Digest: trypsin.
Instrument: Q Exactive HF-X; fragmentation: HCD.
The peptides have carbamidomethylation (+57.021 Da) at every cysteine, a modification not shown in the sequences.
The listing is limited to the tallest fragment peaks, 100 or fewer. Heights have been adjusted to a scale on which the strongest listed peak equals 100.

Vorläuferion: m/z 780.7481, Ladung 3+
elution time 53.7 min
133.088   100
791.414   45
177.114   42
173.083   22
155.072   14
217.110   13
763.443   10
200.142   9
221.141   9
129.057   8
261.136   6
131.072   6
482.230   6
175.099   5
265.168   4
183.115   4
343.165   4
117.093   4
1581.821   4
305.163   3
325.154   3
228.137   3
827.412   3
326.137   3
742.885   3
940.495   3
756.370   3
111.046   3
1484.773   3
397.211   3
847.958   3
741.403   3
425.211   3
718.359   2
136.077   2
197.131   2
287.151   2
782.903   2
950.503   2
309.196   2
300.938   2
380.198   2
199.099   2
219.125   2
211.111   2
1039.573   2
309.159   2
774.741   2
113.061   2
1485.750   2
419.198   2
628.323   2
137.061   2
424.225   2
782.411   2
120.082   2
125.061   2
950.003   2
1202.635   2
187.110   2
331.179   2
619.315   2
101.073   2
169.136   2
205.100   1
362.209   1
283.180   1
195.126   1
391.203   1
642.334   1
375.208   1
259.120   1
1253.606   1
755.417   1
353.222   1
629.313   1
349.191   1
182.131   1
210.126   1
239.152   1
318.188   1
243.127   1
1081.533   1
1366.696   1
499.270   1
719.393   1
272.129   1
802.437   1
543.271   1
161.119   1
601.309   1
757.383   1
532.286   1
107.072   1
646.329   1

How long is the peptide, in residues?
22 residues.

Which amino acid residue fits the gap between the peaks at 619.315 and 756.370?
The step is 137.055; histidine (H) has residue mass 137.059 and matches it.

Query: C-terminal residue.
K (lysine).

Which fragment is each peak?
101.07 a1 | 120.08 imm(F) | 136.08 imm(Y) | 200.14 a2 | 210.13 b2-H2O | 211.11 b2-NH3 | 228.14 b2 | 272.13 internal DVG | 309.16 internal PPN | 318.19 internal GFL | 325.15 b3-H2O | 326.14 b3-NH3 | 343.17 b3 | 362.21 y4 | 380.20 internal PPNA | 419.20 internal DVGF | 424.23 b4-H2O | 425.21 b4-NH3 | 482.23 b5-NH3 | 619.32 y6 | 628.32 b6-H2O | 642.33 internal PPNAYV | 646.33 b6 | 741.40 b7-H2O | 742.89 y14^2 | 756.37 y7 | 774.74 parent-H2O^3 | 782.41 y15-H2O^2 | 782.90 y15-NH3^2 | 791.41 y15^2 | 827.41 y8 | 847.96 y16^2 | 940.50 y9 | 950.00 y18^2 | 950.50 y18^2 iso1 | 1039.57 y10 | 1202.64 y11 | 1484.77 y14 | 1581.82 y15

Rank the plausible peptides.
#1 QVDVGFLPPNAYVLAHEQSGAK - very strong, 99%

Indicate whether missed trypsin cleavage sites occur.
Missed cleavages: none.

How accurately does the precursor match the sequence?
The theoretical m/z is 780.7376, which gives an error of +13.4 ppm.